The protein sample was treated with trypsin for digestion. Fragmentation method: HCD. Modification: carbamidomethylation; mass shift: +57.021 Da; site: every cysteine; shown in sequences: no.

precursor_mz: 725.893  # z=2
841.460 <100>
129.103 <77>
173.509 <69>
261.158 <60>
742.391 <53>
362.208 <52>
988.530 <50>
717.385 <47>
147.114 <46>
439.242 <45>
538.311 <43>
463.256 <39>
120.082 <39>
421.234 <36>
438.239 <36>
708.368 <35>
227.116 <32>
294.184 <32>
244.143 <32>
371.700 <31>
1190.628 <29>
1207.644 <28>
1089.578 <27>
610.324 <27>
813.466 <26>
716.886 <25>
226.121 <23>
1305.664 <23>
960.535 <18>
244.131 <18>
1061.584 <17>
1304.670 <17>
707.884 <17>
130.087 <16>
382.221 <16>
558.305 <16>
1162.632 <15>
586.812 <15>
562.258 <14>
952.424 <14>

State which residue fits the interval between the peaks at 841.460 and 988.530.
The peaks are 147.070 apart, matching phenylalanine (F) with residue mass 147.068.

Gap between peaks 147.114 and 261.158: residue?
It works out to 114.044, which fits asparagine (N) (residue mass 114.043).

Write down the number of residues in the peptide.
Length: 14 residues.

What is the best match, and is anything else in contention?
SRPSTAAAVFTTNK
Certainty: very high, 99%
Alternatives: none found

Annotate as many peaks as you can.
{"841.460": "b9", "129.103": "y1-H2O", "261.158": "y2", "742.391": "b8", "362.208": "y3", "988.530": "b10", "717.385": "precursor-NH3++", "147.114": "y1", "463.256": "y4", "120.082": "imm F", "421.234": "b9++", "227.116": "b2-NH3", "244.143": "b2", "371.700": "b8++", "1190.628": "b12", "1207.644": "y12", "1089.578": "b11", "610.324": "y5", "813.466": "a9", "716.886": "precursor-H2O++", "1305.664": "b13 iso1", "960.535": "a10", "244.131": "y2-NH3", "1061.584": "a11", "1304.670": "b13", "130.087": "y1-NH3", "1162.632": "a12", "586.812": "b12-H2O++"}